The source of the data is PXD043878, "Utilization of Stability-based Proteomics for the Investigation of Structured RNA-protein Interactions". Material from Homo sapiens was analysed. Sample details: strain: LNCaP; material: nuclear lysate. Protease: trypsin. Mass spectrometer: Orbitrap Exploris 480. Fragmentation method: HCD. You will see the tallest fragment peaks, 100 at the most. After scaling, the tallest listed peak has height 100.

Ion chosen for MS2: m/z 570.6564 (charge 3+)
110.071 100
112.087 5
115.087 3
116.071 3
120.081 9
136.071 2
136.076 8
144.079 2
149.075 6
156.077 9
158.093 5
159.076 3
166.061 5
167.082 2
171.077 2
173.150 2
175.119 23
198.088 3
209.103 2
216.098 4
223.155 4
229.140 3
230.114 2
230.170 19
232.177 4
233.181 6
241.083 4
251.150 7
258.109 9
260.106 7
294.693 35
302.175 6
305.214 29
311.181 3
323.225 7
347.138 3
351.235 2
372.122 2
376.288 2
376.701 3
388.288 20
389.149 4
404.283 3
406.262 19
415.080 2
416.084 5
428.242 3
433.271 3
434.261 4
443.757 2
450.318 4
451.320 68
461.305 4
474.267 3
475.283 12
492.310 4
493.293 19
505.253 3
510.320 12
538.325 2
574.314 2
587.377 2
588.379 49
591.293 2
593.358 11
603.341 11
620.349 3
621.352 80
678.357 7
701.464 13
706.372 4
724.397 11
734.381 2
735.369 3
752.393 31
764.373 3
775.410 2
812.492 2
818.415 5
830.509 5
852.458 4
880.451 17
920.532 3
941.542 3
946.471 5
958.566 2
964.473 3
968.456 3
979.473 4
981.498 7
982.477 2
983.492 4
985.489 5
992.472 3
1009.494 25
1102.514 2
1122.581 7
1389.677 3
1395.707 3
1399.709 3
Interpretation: (tmtpro)-TSQMQELHK(tmtpro)
Chance of being right: 99%
Precursor mass error: +2.7 ppm | Bond coverage: 8 of 8 | Protein match: U4/U6 small nuclear ribonucleoprotein Prp4 (PRPF4, O43172) | Order not shown by the fragments: none
Annotated peaks:
- imm. H, 110.071
- int. SQ-H2O, 198.088
- int. SQ, 216.098
- int. LH-CO, 223.155
- int. QE-CO, 230.114
- int. LH, 251.150
- int. QE, 258.109
- int. QM, 260.106
- y2^2+, 294.693
- whole tag, 305.214
- int. SQM, 347.138
- y3^2+, 351.235
- int. MQE, 389.149
- b1, 406.262
- y1, 451.320
- b2-H2O, 475.283
- b2, 493.293
- y2, 588.379
- a3, 593.358
- b3-H2O, 603.341
- b3, 621.352
- y3, 701.464
- a4, 724.397
- b4-H2O, 734.381
- b4-NH3, 735.369
- b4, 752.393
- y4-H2O, 812.492
- y4, 830.509
- a5, 852.458
- b5, 880.451
- y5-NH3, 941.542
- y5, 958.566
- a6, 981.498
- b6-NH3, 992.472
- b6, 1009.494
- b7, 1122.581